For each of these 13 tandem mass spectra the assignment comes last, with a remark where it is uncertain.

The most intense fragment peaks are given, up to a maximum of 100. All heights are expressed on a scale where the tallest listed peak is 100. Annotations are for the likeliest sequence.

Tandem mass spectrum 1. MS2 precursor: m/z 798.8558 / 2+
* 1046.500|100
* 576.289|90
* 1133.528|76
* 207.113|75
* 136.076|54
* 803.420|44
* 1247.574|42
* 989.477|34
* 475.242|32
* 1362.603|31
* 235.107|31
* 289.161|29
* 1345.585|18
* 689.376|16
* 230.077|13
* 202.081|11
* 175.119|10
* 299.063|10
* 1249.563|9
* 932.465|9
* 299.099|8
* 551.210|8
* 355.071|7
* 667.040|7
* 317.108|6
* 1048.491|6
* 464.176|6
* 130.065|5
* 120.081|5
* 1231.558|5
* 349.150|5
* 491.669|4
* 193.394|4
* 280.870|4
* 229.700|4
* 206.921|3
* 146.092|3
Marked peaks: 136.08: imm Y; 175.12: y1; 202.08: int. SGG; 207.11: a2; 230.08: int. NN[+0.9840]; 235.11: b2; 289.16: y2; 299.10: int. NN[+0.9840]S-H2O; 317.11: int. NN[+0.9840]S; 349.15: b3; 464.18: b4; 475.24: y3; 551.21: b5; 576.29: y4; 689.38: y5; 803.42: y6; 932.47: y7; 989.48: y8; 1046.50: y9; 1133.53: y10; 1345.59: y12-NH3; 1362.60: y12
Interpretation: AYNN[+0.9840]SGGENITWNR
Confidence in the match: low
Close rivals: AYN[+0.9840]NSGGENITWNR (low)
Same sequence; the site is what is uncertain.
Protein: SusC-like TonB-dependent receptor (Fjoh_0403, A5FMY7)
Protein positions: 458-471

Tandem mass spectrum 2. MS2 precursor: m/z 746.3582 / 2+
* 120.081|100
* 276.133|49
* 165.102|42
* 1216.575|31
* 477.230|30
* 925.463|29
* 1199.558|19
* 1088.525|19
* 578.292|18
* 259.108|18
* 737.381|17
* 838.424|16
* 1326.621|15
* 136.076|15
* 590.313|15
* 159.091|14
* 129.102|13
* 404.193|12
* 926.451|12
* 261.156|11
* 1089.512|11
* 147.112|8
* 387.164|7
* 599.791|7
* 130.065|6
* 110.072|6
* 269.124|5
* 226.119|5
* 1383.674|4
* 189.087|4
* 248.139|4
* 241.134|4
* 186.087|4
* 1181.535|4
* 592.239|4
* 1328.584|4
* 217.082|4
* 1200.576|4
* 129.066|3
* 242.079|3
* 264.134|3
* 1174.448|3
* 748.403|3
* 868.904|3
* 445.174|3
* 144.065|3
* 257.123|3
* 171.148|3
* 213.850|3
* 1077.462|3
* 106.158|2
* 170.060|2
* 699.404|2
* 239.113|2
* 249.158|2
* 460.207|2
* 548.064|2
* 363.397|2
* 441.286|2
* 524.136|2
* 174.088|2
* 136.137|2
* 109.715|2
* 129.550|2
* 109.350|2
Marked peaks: 120.08: imm F; 129.10: y1-H2O; 136.08: imm Y; 147.11: y1; 189.09: int. ST; 217.08: int. SE; 248.14: a2; 257.12: int. QQ; 259.11: b2-NH3; 261.16: y2; 276.13: b2; 387.16: b3-NH3; 404.19: b3; 460.21: y4-NH3; 477.23: y4; 590.31: y5; 599.79: y10-H2O 2+; 737.38: y6; 838.42: y7; 925.46: y8; 1088.53: y9; 1199.56: y10-NH3; 1216.58: y10; 1326.62: y11-H2O; 1328.58: b11-NH3
Interpretation: FQQYSTFLSENK
Confidence in the match: very high
Modified residues: none
Calculated mass: 1490.7042 Da
Protein: Peptidase family M48 (SAMN05444388_115108, A0A1M5V2M0)
Protein positions: 41-52
Specificity: one end was not made by the enzyme

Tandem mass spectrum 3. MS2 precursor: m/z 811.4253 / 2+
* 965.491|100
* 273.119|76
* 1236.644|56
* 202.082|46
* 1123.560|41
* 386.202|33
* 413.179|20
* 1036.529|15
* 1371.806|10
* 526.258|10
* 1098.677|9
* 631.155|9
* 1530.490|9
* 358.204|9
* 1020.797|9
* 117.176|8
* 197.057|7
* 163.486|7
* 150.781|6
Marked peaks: 202.08: b2; 273.12: b3; 358.20: a4; 386.20: b4; 965.49: y9; 1036.53: y10; 1123.56: y11; 1236.64: y12
Interpretation: NSAIISAPGDYSVTVK
Confidence in the match: high
Modified residues: none
Calculated mass: 1620.8359 Da
Protein: T9SS type B sorting domain-containing protein (Fjoh_4934, A5FA40)
Protein positions: 585-600
Specificity: one end was not made by the enzyme

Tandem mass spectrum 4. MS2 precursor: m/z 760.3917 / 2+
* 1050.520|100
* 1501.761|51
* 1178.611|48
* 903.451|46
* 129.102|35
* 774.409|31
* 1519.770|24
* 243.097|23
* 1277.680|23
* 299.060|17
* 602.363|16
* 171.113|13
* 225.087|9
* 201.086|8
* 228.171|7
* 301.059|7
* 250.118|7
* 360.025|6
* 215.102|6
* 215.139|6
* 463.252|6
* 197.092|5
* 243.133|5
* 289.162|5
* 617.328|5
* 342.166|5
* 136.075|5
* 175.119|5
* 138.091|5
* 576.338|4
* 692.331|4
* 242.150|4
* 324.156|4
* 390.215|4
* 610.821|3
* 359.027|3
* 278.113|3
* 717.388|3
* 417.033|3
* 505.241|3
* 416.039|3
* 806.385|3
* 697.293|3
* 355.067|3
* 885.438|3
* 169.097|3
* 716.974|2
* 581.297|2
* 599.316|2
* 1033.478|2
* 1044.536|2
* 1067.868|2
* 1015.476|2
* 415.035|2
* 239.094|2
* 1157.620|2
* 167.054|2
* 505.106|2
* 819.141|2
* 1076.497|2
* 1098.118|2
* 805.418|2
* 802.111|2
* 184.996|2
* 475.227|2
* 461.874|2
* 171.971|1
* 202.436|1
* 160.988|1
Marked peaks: 175.12: y1; 215.10: a2; 215.14: int. TL; 225.09: b2-H2O; 228.17: int. VK; 243.10: b2; 289.16: y2; 324.16: b3-H2O; 342.17: b3; 581.30: y10-NH3 2+; 599.32: b5-H2O; 602.36: y5; 617.33: b5; 717.39: y6; 774.41: y7; 885.44: y8-H2O; 903.45: y8; 1050.52: y9; 1178.61: y10; 1277.68: y11; 1519.77: prec
Interpretation: [+42.0106]-AEVKFEGDTLVNR
Confidence in the match: moderate

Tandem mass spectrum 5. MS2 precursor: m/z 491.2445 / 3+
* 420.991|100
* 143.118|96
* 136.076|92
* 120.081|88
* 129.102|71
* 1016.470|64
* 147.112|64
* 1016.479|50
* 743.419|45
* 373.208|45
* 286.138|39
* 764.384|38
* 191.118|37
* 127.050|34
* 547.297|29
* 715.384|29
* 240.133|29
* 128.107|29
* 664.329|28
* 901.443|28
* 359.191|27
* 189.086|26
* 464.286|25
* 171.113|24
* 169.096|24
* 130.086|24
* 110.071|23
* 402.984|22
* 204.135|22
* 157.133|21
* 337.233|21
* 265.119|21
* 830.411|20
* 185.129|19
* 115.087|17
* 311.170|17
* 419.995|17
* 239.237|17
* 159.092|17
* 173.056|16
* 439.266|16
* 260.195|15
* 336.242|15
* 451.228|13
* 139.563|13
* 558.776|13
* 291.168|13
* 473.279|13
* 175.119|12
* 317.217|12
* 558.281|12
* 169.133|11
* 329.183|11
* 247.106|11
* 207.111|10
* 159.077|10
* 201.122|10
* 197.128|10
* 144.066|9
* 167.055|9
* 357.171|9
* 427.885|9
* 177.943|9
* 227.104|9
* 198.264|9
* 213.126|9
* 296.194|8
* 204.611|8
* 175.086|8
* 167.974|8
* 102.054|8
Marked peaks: 110.07: imm H; 120.08: imm F; 129.10: y1-H2O; 130.09: y1-NH3; 147.11: y1; 173.06: b2; 260.20: y2; 286.14: b3; 317.22: y3; 329.18: a4; 357.17: b4; 451.23: y8 2+; 464.29: y4; 558.28: y10 2+; 715.38: y6; 830.41: y7; 901.44: y8; 1016.48: y9
Interpretation: GDLAVDAN[+0.9840]NHFGIK
Confidence in the match: high
Modified residues: deamidation on N8
Calculated mass: 1470.7103 Da
Protein: Peptidoglycan hydrolase (SAMN05444388_11381, A0A1M5UBY8)
Protein positions: 113-126

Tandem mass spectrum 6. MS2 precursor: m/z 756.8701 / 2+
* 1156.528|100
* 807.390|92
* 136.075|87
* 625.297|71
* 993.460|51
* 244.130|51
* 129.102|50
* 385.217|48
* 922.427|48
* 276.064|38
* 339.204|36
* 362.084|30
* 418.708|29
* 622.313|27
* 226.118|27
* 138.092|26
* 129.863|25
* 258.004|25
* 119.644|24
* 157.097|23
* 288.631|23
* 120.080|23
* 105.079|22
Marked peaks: 129.10: a2; 136.08: imm Y; 157.10: b2; 226.12: b3-H2O; 244.13: b3; 339.20: b4-H2O; 622.31: y5; 922.43: y8; 993.46: y9; 1156.53: y10
Interpretation: VGSLYANADGTW[+31.9898]VK
Confidence in the match: very low

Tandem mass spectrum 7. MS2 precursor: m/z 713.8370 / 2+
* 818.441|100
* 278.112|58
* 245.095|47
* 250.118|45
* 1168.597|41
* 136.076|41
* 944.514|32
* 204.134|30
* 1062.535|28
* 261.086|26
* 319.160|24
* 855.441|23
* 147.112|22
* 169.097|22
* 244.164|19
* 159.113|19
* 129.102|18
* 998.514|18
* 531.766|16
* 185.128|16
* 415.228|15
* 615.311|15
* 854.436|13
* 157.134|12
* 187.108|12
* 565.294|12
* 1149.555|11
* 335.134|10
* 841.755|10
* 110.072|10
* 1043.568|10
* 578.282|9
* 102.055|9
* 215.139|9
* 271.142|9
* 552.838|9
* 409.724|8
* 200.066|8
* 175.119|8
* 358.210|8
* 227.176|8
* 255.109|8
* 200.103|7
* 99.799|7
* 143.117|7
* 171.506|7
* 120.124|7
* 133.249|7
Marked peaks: 129.10: y1-H2O; 136.08: imm Y; 147.11: y1; 187.11: y2-NH3; 204.13: y2; 245.10: int. PM[+15.9949]; 250.12: a2; 261.09: b2-NH3; 278.11: b2; 319.16: y3; 409.72: y8 2+; 531.77: y10 2+; 565.29: y5; 615.31: int. PGVFVN[+0.9840]; 818.44: y8; 1062.54: y10; 1149.56: y11
Interpretation: NYSPM[+15.9949]PGVFVN[+0.9840]GK
Confidence in the match: high
Modified residues: oxidation on M5 and deamidation on N11
Calculated mass: 1425.6599 Da

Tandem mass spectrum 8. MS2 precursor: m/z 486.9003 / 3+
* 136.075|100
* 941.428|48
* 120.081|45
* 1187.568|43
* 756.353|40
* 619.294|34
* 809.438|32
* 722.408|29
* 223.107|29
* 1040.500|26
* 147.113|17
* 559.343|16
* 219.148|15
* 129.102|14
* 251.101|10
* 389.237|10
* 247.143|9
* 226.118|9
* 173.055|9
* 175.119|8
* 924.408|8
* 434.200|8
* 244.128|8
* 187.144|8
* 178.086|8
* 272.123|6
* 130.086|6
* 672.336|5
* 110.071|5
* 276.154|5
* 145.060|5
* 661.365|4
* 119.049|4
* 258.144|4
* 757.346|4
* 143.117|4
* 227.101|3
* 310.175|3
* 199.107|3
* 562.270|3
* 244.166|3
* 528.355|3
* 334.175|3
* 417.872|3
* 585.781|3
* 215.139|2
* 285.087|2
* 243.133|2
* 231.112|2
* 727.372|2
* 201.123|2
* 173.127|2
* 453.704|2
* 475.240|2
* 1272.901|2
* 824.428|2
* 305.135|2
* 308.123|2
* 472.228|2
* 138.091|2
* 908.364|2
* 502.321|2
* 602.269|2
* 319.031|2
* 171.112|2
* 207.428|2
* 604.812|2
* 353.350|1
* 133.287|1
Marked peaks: 110.07: imm H; 120.08: imm F; 145.06: a2; 173.06: b2; 175.12: y1; 219.15: int. VF-CO; 244.13: a3; 247.14: int. VF; 272.12: b3; 434.20: y7-NH3 2+; 475.24: y3; 562.27: y4; 602.27: y5-NH3; 619.29: y5; 672.34: y12 2+; 756.35: y6; 924.41: y8-NH3; 941.43: y8; 1040.50: y9; 1187.57: y10
Interpretation: N[+0.9840]GVFVGQHGSWNR
Confidence in the match: very high
Modified residues: deamidation on N1
Calculated mass: 1457.6800 Da
Protein: Glucose/arabinose dehydrogenase, beta-propeller fold (SAMN05444388_103413, A0A1M5LC69)
Protein positions: 342-354

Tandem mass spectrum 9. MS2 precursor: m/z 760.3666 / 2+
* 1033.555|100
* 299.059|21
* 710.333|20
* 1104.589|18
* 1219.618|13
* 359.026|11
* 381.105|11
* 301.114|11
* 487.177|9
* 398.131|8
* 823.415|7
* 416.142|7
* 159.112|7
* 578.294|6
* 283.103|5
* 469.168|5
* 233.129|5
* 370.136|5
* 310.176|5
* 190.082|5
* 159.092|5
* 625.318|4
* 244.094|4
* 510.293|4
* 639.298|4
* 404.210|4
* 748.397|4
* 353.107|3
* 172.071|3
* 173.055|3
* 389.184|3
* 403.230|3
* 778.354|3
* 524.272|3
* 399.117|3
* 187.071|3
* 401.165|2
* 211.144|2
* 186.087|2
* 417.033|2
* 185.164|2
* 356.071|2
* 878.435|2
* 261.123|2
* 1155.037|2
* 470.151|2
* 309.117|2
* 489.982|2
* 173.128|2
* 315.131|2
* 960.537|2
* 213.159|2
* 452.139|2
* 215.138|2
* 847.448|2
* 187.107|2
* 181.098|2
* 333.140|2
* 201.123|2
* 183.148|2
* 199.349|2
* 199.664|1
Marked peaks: 173.06: b2; 183.15: int. PL-CO; 186.09: int. GQ; 187.07: int. DA; 211.14: int. PL; 244.09: int. QD; 283.10: b3-H2O; 301.11: b3; 310.18: y2; 315.13: int. QDA; 398.13: b4-H2O; 399.12: b4-NH3; 401.17: int. ADDV; 416.14: b4; 469.17: b5-H2O; 470.15: b5-NH3; 487.18: b5; 510.29: int. PLIAD; 524.27: y4; 625.32: int. PLIADD; 639.30: y5; 710.33: y6; 823.42: y7; 1033.56: y9; 1104.59: y10; 1219.62: y11
Interpretation: N[+0.9840]GQDAPLIADDVYK
Confidence in the match: high
Close rivals: NGQ[+0.9840]DAPLIADDVYK (very low)
Same sequence; the site is what is uncertain.
Modified residues: deamidation on N1
Calculated mass: 1518.7202 Da
Protein: Ribonucleoside-diphosphate reductase (SAMN05444388_11141, A0A1M5T9S9)
Protein positions: 108-121

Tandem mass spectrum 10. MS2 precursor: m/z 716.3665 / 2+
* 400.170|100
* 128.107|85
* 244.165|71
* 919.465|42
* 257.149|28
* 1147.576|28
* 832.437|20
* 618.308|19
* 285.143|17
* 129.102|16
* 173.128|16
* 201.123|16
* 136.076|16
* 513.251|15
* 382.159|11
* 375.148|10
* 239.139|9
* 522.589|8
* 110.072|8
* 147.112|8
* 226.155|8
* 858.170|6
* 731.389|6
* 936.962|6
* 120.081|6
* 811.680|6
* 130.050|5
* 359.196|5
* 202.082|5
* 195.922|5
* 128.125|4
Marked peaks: 128.11: a1; 129.10: y1-H2O; 147.11: y1; 173.13: int. LS-CO; 201.12: int. LS; 226.16: y2-H2O; 244.17: y2; 257.15: a2; 285.14: b2; 359.20: y3; 375.15: int. TSAD; 382.16: b3-H2O; 400.17: b3; 513.25: b4; 618.31: y6; 731.39: y7; 832.44: y8; 919.47: y9; 1147.58: y11
Interpretation: [+42.0106]-LEDLSTITSADPK
Confidence in the match: high
Modified residues: acetylation on the N-terminus
Calculated mass: 1430.7141 Da
Protein: Subtilase family protein (SAMN05444388_101751, A0A1M5H8U8)
Protein positions: 201-213

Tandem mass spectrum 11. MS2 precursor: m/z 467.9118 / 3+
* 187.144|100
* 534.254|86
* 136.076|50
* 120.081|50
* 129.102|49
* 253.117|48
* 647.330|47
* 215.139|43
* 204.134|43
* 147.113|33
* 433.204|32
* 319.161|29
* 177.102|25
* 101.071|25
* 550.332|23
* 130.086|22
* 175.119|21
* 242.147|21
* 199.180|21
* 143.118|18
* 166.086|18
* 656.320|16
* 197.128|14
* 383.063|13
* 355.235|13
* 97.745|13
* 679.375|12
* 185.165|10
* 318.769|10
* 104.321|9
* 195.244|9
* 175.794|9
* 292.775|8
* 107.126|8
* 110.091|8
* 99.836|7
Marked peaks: 101.07: imm Q; 129.10: y1-H2O; 130.09: y1-NH3; 147.11: y1; 199.18: a2; 204.13: y2; 319.16: y3; 355.24: b3; 433.20: y4; 534.25: y5; 647.33: y6; 656.32: b6
Interpretation: LLQADDVITNN[+0.9840]GK
Confidence in the match: very high
Modified residues: deamidation on N11
Calculated mass: 1400.7147 Da
Protein: TonB-linked outer membrane protein, SusC/RagA family (SAMN05444388_102376, A0A1M5J463)
Protein positions: 859-871

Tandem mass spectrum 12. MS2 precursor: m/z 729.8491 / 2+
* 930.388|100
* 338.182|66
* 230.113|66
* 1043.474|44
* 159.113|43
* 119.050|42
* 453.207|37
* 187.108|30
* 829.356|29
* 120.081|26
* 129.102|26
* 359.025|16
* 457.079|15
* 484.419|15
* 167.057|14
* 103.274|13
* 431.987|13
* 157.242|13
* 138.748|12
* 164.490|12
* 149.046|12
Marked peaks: 120.08: imm F; 159.11: a2; 187.11: b2; 230.11: int. TQ; 338.18: y2; 453.21: y3; 930.39: y7; 1043.47: y8
Interpretation: SVTQITNFN[+0.9840]DYR
Confidence in the match: high
Close rivals: SVTQITN[+0.9840]FNDYR (very low)
Same sequence; the site is what is uncertain.
Modified residues: deamidation on N9
Calculated mass: 1457.6787 Da

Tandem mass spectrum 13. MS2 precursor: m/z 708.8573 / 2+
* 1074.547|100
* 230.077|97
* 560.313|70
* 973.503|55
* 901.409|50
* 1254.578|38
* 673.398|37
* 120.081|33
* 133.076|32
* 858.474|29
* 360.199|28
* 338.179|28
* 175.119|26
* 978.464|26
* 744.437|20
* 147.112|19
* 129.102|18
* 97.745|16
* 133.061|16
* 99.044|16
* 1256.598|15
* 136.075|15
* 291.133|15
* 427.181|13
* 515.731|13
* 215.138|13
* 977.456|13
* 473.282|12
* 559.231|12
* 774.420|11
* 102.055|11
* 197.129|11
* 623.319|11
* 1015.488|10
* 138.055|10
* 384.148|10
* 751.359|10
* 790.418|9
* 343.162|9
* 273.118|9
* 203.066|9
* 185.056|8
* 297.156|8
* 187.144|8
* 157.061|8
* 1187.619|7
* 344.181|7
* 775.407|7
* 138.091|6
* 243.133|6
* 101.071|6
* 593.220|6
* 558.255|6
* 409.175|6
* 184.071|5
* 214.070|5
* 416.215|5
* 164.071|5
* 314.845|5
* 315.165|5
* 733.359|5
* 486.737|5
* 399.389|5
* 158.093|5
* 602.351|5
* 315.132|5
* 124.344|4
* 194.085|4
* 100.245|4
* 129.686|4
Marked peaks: 101.07: imm Q; 158.09: y1-NH3; 175.12: y1; 187.14: int. LT-CO; 197.13: int. LT-H2O; 215.14: int. LT; 230.08: b2; 315.17: a3; 343.16: b3; 360.20: y3; 427.18: b4-NH3; 473.28: y4; 559.23: b5; 560.31: y5; 673.40: y6; 744.44: y7; 858.47: y8; 973.50: y9; 1074.55: y10; 1187.62: y11
Interpretation: NN[+0.9840]LTDNAISIGQR
Confidence in the match: moderate
Close rivals: N[+0.9840]NLTDNAISIGQR (very low)
Same sequence; the site is what is uncertain.

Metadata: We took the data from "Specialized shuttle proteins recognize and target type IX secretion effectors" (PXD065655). Sample species: Flavobacterium johnsoniae. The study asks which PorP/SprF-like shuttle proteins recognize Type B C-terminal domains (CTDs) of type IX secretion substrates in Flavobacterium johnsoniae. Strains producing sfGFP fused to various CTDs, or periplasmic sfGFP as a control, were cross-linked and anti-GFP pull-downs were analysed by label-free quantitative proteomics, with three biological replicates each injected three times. enzyme=trypsin. Data acquired on Q Exactive Plus. These are deconvoluted peaks, so an ion of higher charge, the precursor included, can appear at its 1+ m/z.